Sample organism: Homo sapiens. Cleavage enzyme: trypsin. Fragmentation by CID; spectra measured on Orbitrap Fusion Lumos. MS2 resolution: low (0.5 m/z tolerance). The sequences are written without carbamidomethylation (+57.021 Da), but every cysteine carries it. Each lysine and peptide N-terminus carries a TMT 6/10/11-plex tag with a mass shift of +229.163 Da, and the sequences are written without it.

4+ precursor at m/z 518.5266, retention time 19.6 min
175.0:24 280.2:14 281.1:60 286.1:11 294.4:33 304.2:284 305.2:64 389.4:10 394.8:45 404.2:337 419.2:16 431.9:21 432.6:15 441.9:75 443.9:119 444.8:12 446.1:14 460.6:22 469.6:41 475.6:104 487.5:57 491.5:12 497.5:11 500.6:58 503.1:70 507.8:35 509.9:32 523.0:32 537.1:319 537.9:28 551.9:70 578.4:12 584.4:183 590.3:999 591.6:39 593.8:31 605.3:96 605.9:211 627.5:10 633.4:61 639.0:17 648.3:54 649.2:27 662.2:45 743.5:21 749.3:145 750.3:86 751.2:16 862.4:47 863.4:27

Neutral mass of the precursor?
From (m/z − 1.00728) × 4 we get 2070.077 Da.

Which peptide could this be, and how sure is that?
KPSDSVHITNDDER
How sure: confident

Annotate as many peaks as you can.
175.0 y1+ | 294.4 b1++ | 304.2 y2+ | 404.2 b7+++ | 431.9 y7++ | 443.9 b4++ | 475.6 b9+++ | 487.5 b5++ | 537.1 b6++ | 590.3 b12+++ | 605.3 b7++ | 648.3 y5+ | 649.2 y5+ isotope | 662.2 b8++ | 749.3 y6+ | 750.3 y6+ isotope | 862.4 y7+ | 863.4 y7+ isotope

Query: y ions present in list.
y1, y2, y5, y6 and y7.

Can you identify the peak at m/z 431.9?
m/z 431.9 is labelled y7++, which refers to the last 7 residues (ITNDDER), charge 2+.